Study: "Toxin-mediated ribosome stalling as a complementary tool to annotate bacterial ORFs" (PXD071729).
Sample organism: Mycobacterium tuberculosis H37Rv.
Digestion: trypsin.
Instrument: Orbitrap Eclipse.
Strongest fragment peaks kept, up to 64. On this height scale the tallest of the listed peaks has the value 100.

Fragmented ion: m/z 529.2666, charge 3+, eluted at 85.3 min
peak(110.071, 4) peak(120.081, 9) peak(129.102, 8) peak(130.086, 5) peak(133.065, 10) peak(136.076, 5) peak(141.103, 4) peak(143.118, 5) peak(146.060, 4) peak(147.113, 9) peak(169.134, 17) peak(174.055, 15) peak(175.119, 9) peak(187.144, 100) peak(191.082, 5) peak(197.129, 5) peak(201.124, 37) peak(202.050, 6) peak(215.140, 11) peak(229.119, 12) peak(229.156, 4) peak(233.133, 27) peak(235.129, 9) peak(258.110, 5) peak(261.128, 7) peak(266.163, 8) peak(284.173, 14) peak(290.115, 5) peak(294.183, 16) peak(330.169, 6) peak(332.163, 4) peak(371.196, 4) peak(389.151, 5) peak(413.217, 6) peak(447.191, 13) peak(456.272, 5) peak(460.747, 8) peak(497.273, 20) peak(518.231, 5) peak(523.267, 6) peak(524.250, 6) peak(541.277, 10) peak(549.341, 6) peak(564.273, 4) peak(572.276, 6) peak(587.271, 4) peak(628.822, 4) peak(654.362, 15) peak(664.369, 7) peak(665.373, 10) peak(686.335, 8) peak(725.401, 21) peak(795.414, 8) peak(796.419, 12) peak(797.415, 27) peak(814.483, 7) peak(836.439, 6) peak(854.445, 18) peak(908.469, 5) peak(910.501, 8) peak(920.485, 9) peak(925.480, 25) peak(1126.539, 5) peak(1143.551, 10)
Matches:
  TLDLW[Dioxidation]AEALQEHK (prob. 0.90)
Mass error: -0.3 ppm
Intensity explained: 57%
Organism: Mycobacterium tuberculosis
Peak labels: y1 = 147.113, y2 = 284.173, y3 = 413.217, y4 = 541.277, y5 = 654.362, y6 = 725.401, y7 = 854.445, y8 = 925.480, y9 = 1143.551, y9++ = 572.276, y10++ = 628.822, y11++ = 686.335, b2 = 215.140, b3 = 330.169, y1-H2O = 129.102, y1-NH3 = 130.086, y2-H2O = 266.163, y4-NH3 = 524.250, y7-H2O = 836.439, b2-H2O = 197.129, a2 = 187.144, precursor-H2O+++ = 523.267, internal-LD-CO = 201.124, internal-LD = 229.119, internal-QE = 258.110, internal-W[Dioxidation]A = 290.115, internal-LW[Dioxidation] = 332.163, internal-LQE = 371.196, internal-DLW[Dioxidation] = 447.191, internal-DLW[Dioxidation]A = 518.231, imm H = 110.071